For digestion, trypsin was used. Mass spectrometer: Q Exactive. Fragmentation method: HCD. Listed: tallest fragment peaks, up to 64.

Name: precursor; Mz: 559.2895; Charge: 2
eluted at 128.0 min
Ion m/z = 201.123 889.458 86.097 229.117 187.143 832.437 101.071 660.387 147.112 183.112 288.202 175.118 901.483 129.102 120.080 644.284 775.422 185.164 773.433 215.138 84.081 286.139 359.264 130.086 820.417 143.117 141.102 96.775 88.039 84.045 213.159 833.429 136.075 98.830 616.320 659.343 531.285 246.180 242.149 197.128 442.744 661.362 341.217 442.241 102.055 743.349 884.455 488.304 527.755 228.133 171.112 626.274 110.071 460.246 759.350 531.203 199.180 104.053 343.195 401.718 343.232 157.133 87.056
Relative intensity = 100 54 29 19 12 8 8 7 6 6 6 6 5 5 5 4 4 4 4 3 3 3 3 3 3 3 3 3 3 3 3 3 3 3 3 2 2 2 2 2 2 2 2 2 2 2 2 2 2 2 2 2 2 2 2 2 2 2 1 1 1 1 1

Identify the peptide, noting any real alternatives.
DLGGDTAELVK
Estimated confidence: confident

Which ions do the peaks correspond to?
{"E-H2O immonium": 84.045, "K-NH3 immonium": 84.081, "L/I immonium": 86.097, "a1": 88.039, "E immonium": 102.055, "y1-H2O": 129.102, "y1-NH3": 130.086, "internal LG-CO": 143.117, "y1": 147.112, "internal LG": 171.112, "internal LV-CO": 185.164, "a2": 201.123, "internal LV": 213.159, "internal LGG": 228.133, "b2": 229.117, "y2": 246.180, "b3": 286.139, "y3": 359.264, "y4": 488.304, "y6": 660.387, "y7": 775.422, "y8": 832.437, "y9": 889.458}

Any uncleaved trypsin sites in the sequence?
None present.

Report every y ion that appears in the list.
y1, y2, y3, y4, y6, y7, y8 and y9.

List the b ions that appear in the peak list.
b2 and b3.